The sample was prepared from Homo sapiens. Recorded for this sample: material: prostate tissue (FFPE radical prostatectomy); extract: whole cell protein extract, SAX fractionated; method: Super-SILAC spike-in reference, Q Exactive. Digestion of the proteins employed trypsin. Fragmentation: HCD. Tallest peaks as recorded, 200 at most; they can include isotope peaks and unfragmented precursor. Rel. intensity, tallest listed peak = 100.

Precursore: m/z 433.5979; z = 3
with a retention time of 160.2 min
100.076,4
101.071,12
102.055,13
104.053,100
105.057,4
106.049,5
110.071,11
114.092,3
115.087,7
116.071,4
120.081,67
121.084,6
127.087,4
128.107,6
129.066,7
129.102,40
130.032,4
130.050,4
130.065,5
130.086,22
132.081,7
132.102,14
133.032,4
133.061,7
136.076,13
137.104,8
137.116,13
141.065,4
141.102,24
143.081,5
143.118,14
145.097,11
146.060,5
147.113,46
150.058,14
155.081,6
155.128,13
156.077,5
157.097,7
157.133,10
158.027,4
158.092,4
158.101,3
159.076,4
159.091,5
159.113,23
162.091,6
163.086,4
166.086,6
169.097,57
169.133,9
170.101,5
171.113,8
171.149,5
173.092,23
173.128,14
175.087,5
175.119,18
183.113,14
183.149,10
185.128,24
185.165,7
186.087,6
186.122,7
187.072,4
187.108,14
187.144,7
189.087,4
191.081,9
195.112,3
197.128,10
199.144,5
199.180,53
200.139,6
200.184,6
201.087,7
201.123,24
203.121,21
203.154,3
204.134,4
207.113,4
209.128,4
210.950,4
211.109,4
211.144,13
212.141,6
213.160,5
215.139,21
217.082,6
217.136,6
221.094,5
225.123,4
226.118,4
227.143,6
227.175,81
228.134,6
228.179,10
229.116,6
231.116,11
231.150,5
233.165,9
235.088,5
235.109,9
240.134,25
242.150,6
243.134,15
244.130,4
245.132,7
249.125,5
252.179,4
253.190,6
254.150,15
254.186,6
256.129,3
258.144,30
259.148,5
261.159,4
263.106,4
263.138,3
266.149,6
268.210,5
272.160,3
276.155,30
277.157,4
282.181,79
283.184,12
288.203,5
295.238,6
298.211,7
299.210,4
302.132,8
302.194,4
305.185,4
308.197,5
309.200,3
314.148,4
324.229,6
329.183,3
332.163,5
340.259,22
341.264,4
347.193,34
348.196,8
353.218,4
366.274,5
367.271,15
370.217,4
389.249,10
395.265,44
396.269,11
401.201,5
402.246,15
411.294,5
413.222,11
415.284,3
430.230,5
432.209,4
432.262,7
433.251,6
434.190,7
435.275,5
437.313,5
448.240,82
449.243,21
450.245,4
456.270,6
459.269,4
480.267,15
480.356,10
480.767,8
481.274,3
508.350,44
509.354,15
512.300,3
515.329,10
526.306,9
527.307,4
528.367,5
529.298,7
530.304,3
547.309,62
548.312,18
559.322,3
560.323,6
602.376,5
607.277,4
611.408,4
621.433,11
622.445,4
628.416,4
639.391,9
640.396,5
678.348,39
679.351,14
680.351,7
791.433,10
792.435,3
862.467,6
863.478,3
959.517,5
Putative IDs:
* ILIPALMVTAEK	firm, 99%
Chemical formula: C60H107N13O16S
Protein match: Bifunctional epoxide hydrolase 2 (EPHX2, P34913)
Protein positions: 484-495
Neutral mass: 1297.772 Da
Order taken from the database: none
Peak annotations:
  104.05 immonium M
  448.24 y4
  227.18 b2
  282.18 internal IPA
  547.31 y5
  199.18 a2
  147.11 y1
  508.35 b5
  395.27 internal LIPA
  129.10 y1-H2O
  678.35 y6
  347.19 y3
  276.16 y2
  258.14 y2-H2O
  340.26 b3
  130.09 y1-NH3
  449.24 y4 isotope
  548.31 y5 isotope
  254.15 internal VTA-H2O
  509.35 b5 isotope
  480.27 y9++
  679.35 y6 isotope
  102.06 immonium E
  283.18 internal IPA isotope
  396.27 internal LIPA isotope
  621.43 b6
  413.22 internal PALM
  480.36 a5
  228.18 b2 isotope
  791.43 y7
  302.13 internal TAE
  348.20 y3 isotope
  480.77 y9++ isotope
  680.35 y6 2nd isotope
  529.30 y5-H2O
  862.47 y8
  200.18 a2 isotope
  324.23 internal LIP
  259.15 y2-H2O isotope
  959.52 y9
  437.31 b4
  430.23 y4-H2O
  332.16 internal MVT
  401.20 internal VTAE
  341.26 b3 isotope
  450.25 y4 2nd isotope
  105.06 immonium M isotope
  277.16 y2 isotope
  792.44 y7 isotope
  863.48 y8 isotope
  329.18 y3-H2O
  530.30 y5-H2O isotope
  272.16 internal VTA